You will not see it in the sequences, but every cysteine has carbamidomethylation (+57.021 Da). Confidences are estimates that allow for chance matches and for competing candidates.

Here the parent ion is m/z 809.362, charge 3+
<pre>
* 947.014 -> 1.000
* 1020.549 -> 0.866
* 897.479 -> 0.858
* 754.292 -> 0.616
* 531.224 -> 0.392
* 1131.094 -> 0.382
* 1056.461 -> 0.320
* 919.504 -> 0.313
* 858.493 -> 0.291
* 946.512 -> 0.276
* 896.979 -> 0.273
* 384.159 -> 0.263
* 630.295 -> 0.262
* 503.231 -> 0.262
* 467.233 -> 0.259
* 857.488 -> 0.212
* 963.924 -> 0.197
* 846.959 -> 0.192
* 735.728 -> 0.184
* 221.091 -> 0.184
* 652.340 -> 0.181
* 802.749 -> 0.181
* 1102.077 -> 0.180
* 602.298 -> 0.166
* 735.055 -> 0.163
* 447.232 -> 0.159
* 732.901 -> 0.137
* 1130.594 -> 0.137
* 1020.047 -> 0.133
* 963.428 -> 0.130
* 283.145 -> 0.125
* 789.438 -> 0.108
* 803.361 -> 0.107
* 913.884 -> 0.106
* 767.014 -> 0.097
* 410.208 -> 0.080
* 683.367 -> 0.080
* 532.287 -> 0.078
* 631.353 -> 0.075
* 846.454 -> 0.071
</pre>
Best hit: AGSVWVNTYDNFDPVAPFGGFK with a calcium ion in place of two protons (+37.947 Da); the site is not settled, low
Explained peaks: [(652.340, "y6+"), (803.361, "precursor-H2O+++"), (913.884, "y16++"), (919.504, "y9+"), (963.428, "y17++"), (963.924, "y17++ 13C"), (1056.461, "y18++")]

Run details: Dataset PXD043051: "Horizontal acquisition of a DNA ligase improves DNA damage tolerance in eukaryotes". Species: Adineta vaga. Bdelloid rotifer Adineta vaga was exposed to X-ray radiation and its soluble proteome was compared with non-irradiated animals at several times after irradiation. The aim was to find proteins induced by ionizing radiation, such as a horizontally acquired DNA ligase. Enzymatic digestion was performed using trypsin. The mass spectrometer was timsTOF Pro.